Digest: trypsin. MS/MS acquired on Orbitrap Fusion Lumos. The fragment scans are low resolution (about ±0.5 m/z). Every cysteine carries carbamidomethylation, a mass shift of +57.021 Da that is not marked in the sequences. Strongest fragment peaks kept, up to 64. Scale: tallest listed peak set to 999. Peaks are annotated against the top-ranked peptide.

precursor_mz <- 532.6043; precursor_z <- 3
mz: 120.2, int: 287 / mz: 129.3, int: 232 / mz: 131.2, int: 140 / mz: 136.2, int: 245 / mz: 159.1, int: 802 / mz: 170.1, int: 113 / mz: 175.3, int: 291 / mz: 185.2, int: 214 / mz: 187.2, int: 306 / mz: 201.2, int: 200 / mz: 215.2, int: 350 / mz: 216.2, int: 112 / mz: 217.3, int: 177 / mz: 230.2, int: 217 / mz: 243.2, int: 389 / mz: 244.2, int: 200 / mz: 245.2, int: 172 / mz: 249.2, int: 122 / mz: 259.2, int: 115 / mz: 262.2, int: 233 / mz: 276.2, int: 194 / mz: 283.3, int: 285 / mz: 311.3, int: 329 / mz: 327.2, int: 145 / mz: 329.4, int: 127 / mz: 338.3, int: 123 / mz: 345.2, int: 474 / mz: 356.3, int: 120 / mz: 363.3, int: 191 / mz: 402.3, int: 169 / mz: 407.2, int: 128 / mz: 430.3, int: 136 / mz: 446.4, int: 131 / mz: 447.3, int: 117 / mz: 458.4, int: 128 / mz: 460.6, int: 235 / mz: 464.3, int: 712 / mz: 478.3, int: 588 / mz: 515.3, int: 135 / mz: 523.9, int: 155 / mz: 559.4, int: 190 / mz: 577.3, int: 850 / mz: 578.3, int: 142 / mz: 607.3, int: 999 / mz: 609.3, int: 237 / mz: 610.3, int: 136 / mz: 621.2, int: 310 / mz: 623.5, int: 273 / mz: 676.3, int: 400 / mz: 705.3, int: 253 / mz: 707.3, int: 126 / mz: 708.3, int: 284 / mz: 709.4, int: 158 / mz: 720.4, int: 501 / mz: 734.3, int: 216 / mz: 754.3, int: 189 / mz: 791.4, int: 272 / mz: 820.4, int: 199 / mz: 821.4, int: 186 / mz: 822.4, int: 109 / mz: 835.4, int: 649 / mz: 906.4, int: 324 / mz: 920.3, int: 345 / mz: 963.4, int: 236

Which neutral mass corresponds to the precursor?
1594.791 Da, which is the difference m/z − 1.00728 multiplied by 3.

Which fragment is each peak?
{"y5": 577.3, "y4": 464.3, "y3-H2O": 345.2, "y6": 676.3, "b8": 920.3, "b5++": 311.3, "b5": 621.2, "y7": 791.4, "b8++": 460.6, "b6": 734.3, "y2": 276.2, "y3": 363.3, "y5 13C": 578.3, "y2-NH3 or b2-NH3": 259.2}

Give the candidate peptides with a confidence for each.
M(ox)KETDIADVLTSTR, probability 0.99

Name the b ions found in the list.
b5, b6 and b8.

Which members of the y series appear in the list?
y2, y3, y4, y5, y6 and y7.